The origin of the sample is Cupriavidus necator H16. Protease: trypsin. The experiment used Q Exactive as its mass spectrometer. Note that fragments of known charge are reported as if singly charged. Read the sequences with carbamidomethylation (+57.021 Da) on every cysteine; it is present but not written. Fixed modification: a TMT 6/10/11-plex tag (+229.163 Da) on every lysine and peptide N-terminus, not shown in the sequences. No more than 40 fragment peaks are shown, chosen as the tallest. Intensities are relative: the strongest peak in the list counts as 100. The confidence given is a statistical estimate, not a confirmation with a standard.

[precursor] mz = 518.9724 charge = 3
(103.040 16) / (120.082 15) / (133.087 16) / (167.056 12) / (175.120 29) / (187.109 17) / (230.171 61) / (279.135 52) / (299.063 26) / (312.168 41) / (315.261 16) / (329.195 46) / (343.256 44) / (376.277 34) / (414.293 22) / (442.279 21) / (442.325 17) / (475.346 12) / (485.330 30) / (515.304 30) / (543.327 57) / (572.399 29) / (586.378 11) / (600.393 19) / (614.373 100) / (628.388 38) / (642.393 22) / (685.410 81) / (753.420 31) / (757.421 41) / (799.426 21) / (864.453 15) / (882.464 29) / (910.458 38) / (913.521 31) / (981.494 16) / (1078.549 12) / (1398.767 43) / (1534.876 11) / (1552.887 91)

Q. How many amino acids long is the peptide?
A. Its length is 13 residues.

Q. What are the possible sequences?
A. LAAEAIDVTLPGR, probability 99%

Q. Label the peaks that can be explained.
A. y(1) +R 175.120 | y(3) +PG 329.195 | y(4) +L 442.279 | y(5) +T 543.327 | y(6) +V 642.393 | y(7) +D 757.421 | b(1) +L 343.256 | b(2) +A 414.293 | b(3) +A 485.330 | b(4) +E 614.373 | b(5) +A 685.410 | b(7) +ID 913.521 | y(3)-NH3 312.168 | a(1) 315.261 | a(4) 586.378 | cleaved tag 230.171

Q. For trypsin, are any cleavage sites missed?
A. Zero missed sites.

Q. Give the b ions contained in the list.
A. b1, b2, b3, b4, b5 and b7.

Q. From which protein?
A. Phenylalanine--tRNA ligase alpha subunit (pheS, Q0KBY9), residues 88 to 100.

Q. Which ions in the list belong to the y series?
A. y1, y3, y4, y5, y6 and y7.